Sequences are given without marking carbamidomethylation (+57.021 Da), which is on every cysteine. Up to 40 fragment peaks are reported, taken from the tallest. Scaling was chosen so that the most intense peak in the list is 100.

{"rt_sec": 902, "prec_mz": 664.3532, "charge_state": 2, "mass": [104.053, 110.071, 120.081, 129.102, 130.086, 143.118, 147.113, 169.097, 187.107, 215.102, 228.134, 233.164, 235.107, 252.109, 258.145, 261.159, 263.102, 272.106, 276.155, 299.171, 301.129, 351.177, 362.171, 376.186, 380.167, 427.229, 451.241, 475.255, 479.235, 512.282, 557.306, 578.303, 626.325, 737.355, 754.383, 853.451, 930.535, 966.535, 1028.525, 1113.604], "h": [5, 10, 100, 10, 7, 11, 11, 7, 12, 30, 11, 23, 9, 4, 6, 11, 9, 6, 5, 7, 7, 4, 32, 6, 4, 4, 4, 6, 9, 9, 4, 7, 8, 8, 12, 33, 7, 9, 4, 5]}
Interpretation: VDFIVQNHVEK (0.99)
PTMs: none
Calculated monoisotopic mass: 1326.6932 Da
Precursor mass error: -1.0 ppm
Intensity explained: 86%
Species: Methanothermobacter thermautotrophicus
Neutral mass: 1326.692 Da
Peak annotations: 147.113 -> y1; 276.155 -> y2; 512.282 -> y4; 626.325 -> y5; 754.383 -> y6; 853.451 -> y7; 427.229 -> y7++; 966.535 -> y8; 1113.604 -> y9; 557.306 -> y9++; 215.102 -> b2; 362.171 -> b3; 475.255 -> b4; 129.102 -> y1-H2O; 130.086 -> y1-NH3; 258.145 -> y2-H2O; 737.355 -> y6-NH3; 187.107 -> a2; 228.134 -> int(VQ); 233.164 -> int(FI-CO); 235.107 -> int(DF-CO); 252.109 -> int(NH); 261.159 -> int(FI); 263.102 -> int(DF); 351.177 -> int(NHV); 376.186 -> int(DFI); 380.167 -> int(QNH); 479.235 -> int(VQNH); 110.071 -> Imm-H; 120.081 -> Imm-F

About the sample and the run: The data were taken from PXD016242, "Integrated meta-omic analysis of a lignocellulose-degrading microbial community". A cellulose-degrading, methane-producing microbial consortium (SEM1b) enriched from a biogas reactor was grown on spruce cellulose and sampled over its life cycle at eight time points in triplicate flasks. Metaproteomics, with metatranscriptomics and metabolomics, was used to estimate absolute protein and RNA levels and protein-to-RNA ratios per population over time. Sample details: organism: SEM1b microbial consortium (Ruminiclostridium thermocellum, Coprothermobacter proteolyticus, Methanothermobacter thermautotrophicus and others); material: cells from culture; medium: spruce cellulose medium; time: 13 h. For digestion, trypsin was used. Acquisition details: instrument Q Exactive, fragmentation HCD.